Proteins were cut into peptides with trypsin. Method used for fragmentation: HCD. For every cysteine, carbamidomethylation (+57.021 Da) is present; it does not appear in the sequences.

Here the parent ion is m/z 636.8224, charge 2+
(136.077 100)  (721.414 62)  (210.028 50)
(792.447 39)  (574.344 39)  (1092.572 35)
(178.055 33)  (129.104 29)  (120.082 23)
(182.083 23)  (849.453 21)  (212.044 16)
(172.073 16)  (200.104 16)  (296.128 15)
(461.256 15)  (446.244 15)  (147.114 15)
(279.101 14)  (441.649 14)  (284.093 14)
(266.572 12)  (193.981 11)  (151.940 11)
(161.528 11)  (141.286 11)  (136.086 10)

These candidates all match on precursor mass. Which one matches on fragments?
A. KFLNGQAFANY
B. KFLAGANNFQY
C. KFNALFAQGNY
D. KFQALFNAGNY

C (KFNALFAQGNY). The matched b and y ions number 2 for A, 1 for B, 6 for C and 3 for D.

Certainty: 99%
Fragment ions:
182.08 y1
296.13 y2
461.26 b4
574.34 b5
721.41 b6
792.45 b7
279.10 y2-17
172.07 internal-GN
200.10 internal-AQ
446.24 internal-FNAL
120.08 immonium F
136.08 immonium Y